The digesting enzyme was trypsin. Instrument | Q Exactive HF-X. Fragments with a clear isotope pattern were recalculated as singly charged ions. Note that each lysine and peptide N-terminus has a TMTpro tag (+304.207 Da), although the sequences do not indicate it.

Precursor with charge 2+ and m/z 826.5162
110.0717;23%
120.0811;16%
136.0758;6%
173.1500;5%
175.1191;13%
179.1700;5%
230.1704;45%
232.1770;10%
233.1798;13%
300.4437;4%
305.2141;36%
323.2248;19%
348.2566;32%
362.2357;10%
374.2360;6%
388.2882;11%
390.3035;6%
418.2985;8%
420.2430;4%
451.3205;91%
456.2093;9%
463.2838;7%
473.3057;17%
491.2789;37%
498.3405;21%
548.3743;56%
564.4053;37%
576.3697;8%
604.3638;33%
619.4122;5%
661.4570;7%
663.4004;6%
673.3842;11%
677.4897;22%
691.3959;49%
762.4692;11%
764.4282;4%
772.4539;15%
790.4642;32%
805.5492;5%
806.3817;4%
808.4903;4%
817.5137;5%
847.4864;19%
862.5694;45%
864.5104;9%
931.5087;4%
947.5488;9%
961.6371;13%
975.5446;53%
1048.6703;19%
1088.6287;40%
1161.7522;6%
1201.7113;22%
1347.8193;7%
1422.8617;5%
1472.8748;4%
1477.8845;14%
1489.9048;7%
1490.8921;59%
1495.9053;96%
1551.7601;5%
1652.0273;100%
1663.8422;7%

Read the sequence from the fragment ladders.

The neutral mass calculated from the precursor m/z 826.5162 and charge 2+ is 1651.018 Da.

Take water plus a proton (19.018) as the start and read the y series from the C-terminus:
y1 451.3205: +432.3027 = K(+304.21)
y2 564.4053: +113.0848 = L/I
y3 677.4897: +113.0844 = L/I
y4 805.5492: +128.0595 = Q
y5 862.5694: +57.0202 = G
y6 961.6371: +99.0677 = V
y7 1048.6703: +87.0332 = S
y8 1161.7522: +113.0819 = L/I
Remainder from the last y ion to MH+: 490.27 = a gap, perhaps W, or A + D, or E + G, after taking off the terminal +304.21

Reading the b ions from the N-terminus, with a proton (1.007) as the start:
b1 362.2357: +361.2284 = G with the terminal +304.21
b2 491.2789: +129.0432 = E
b3 604.3638: +113.0849 = L/I
b4 691.3959: +87.0321 = S
b5 790.4642: +99.0683 = V
b6 847.4864: +57.0222 = G
b7 975.5446: +128.0582 = Q
b8 1088.6287: +113.0841 = L/I
b9 1201.7113: +113.0826 = L/I
From the final b ion to the whole peptide (MH+ minus water): 432.30 = K(+304.21)

The matched peptide is GELSVGQLLK, calculated mass 1651.017 Da. The ladders do not distinguish L from I.

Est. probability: 99%
Marked peaks:
intact tag: 305.2141
b(1): 362.2357
y(1): 451.3205
a(2): 463.2838
b(2): 491.2789
y(2): 564.4053
a(3): 576.3697
b(3): 604.3638
a(4): 663.4004
b(4)-H2O: 673.3842
y(3): 677.4897
b(4): 691.3959
a(5): 762.4692
b(5)-H2O: 772.4539
b(5): 790.4642
y(4): 805.5492
p-H2O++: 817.5137
b(6): 847.4864
y(5): 862.5694
a(7): 947.5488
y(6): 961.6371
b(7): 975.5446
y(7): 1048.6703
b(8): 1088.6287
y(8): 1161.7522
b(9): 1201.7113
p: 1652.0273